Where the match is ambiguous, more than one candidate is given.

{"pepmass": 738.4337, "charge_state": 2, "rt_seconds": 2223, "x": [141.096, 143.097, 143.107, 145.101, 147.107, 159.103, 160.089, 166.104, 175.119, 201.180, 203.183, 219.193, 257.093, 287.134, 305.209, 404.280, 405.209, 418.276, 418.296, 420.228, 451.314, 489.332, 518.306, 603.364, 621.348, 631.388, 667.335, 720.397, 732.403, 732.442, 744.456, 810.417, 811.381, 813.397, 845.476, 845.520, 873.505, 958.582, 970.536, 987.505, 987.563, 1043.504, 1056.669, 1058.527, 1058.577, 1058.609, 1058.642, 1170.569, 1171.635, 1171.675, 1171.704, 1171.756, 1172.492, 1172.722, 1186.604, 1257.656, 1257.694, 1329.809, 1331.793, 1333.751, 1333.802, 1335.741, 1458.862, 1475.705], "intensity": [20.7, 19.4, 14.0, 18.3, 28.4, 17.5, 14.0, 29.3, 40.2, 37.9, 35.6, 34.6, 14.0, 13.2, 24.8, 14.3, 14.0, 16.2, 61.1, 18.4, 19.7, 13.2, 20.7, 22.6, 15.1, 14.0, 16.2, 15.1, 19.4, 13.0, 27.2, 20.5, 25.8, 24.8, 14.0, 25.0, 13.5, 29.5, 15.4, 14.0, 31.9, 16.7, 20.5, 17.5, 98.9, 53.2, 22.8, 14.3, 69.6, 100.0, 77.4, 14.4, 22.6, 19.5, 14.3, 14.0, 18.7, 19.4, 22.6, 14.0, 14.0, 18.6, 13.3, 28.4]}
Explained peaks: 1058.577 = y9; 418.296 = b1; 175.119 = y1; 987.563 = y8; 958.582 = b6; 744.456 = y6; 845.520 = b5; 1172.722 = b8; 970.536 = y8-NH3; 405.209 = y3; 631.388 = y5; 873.505 = y7; 287.134 = y2-NH3; 489.332 = b2
Plausible peptides: {"[iTRAQ8plex]-IANELLLTER": "90%"}
Mods: an iTRAQ 8-plex tag on the N-terminus
Elemental formula: C58[13C]7H114N17[15N]O20
Calculated mass: 1474.8662 Da
Intensity explained: 26%
Cleavages seen: 9 of 9
Source protein: FYVE, RhoGEF and PH domain containing 4 (FGD4, A0ABI7Y0A2)
Protein positions: 405-414
Taxon: Felis catus
Observed mass: 1474.853 Da
Order taken from the database: none

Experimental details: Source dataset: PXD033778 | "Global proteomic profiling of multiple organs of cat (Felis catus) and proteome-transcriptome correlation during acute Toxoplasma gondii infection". The analysed material came from Felis catus. Conditions of this sample: time: 7 days post-infection. The enzyme used for digestion was trypsin. Mass spectrometer: TripleTOF 5600.